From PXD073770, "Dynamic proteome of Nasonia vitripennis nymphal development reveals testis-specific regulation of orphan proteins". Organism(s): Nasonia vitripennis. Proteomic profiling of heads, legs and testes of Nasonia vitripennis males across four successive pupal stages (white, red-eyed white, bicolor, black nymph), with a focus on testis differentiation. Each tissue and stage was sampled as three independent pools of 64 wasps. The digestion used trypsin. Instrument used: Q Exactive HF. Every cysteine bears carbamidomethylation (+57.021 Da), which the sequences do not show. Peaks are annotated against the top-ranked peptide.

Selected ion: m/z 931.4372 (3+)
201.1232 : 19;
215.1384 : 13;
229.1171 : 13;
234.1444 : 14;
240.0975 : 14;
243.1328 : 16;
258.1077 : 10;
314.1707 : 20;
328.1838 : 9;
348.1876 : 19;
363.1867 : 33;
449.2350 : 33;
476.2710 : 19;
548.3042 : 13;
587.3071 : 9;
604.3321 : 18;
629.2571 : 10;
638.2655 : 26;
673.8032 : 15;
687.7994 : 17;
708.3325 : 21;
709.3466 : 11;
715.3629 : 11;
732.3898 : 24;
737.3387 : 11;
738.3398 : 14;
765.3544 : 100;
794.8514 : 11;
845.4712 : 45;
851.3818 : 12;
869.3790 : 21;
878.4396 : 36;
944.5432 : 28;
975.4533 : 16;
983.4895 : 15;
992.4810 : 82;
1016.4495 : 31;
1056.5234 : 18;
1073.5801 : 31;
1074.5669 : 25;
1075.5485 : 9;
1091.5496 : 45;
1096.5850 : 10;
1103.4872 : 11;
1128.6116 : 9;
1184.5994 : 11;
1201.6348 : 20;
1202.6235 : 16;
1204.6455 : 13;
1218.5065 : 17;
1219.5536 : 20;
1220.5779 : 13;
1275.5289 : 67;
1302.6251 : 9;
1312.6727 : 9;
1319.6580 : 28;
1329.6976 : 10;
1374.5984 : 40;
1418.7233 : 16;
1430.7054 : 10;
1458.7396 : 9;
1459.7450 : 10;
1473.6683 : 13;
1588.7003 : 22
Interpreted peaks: y2 +SK = 234.1444; y3 +N = 348.1876; y4 +T = 449.2350; y5 +V = 548.3042; y6 +C = 708.3325; y7 +G = 765.3544; y8 +L = 878.4396; y9 +N = 992.4810; y10 +V = 1091.5496; y11 +L = 1204.6455; y12 +D = 1319.6580; y13 +V = 1418.7233; b2 +DL = 229.1171; b7 = 738.3398; b8 +M = 869.3790; b9 +F = 1016.4495; b10 +S = 1103.4872; b11 +D = 1218.5065; b12 +G = 1275.5289; b12²⁺ = 638.2655; b13 +V = 1374.5984; b13²⁺ = 687.7994; b14 +V = 1473.6683; b14²⁺ = 737.3387; b15 +D = 1588.7003; b15²⁺ = 794.8514; b16²⁺ +L = 851.3818; y9-NH3 = 975.4533; y12-NH3 = 1302.6251; b12-H2O²⁺ = 629.2571; a2 = 201.1232; int VVD = 314.1707; int VDL = 328.1838
Assignment: DLGVHSEMFSDGVVDLVNLGCVTNSK [90%]
Mods: only the fixed ones
Monoisotopic mass: 2791.3157 Da
Precursor mass error: -9.3 ppm
Explained intensity: 62%
Cleavages seen: 19 of 25
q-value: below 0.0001